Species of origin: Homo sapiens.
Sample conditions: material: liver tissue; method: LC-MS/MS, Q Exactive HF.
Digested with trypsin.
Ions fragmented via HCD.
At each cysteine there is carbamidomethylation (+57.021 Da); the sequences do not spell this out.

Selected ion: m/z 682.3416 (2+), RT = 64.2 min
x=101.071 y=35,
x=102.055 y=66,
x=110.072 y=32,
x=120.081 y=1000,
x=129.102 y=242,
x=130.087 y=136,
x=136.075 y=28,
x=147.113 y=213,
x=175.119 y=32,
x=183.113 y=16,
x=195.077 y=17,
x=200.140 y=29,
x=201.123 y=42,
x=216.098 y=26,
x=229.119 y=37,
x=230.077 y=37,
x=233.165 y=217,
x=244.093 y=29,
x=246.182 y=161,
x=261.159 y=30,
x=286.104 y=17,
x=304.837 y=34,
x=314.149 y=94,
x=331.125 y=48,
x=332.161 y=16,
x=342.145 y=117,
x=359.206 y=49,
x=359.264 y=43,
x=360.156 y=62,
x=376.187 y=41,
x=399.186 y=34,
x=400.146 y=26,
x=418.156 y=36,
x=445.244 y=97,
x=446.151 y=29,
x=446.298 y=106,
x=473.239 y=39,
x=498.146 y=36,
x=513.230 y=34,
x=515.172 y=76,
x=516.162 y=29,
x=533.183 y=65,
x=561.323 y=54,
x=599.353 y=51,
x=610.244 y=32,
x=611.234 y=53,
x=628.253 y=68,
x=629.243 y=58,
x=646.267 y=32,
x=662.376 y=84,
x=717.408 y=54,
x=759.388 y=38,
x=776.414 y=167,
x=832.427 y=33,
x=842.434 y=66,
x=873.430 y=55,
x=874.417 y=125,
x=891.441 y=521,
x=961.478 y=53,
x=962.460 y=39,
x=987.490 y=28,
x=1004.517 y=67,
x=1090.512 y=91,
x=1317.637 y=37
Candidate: (pyro)-QTFIDNTDSIVK (very high, 99%)
Molecular formula: C60H94N14O22
Calculated mass: 1362.6667 Da
Bonds covered: 9 of 11
Protein match: Ras GTPase-activating-like protein IQGAP2 (IQGAP2, Q13576)
Measured neutral mass: 1362.669 Da
Stretches of unproven order: Q1-F3
Fragment ions: 101.07 imm. Q | 120.08 imm. F | 129.10 y1-H2O | 130.09 y1-NH3 | 147.11 y1 | 183.11 internal SI-H2O | 195.08 b2-H2O | 201.12 internal SI | 216.10 internal NT | 229.12 internal ID | 230.08 internal DN | 233.17 internal FI-CO | 246.18 y2 | 261.16 internal FI | 331.13 internal DNT | 332.16 a3 | 342.15 b3-H2O | 359.26 y3 | 360.16 b3 | 376.19 internal FID | 418.16 internal NTDS | 445.24 a4 | 446.15 internal DNTD | 446.30 y4 | 473.24 b4 | 561.32 y5 | 662.38 y6 | 759.39 y7-NH3 | 776.41 y7 | 873.43 y8-H2O | 874.42 y8-NH3 | 891.44 y8 | 987.49 y9-NH3 | 1004.52 y9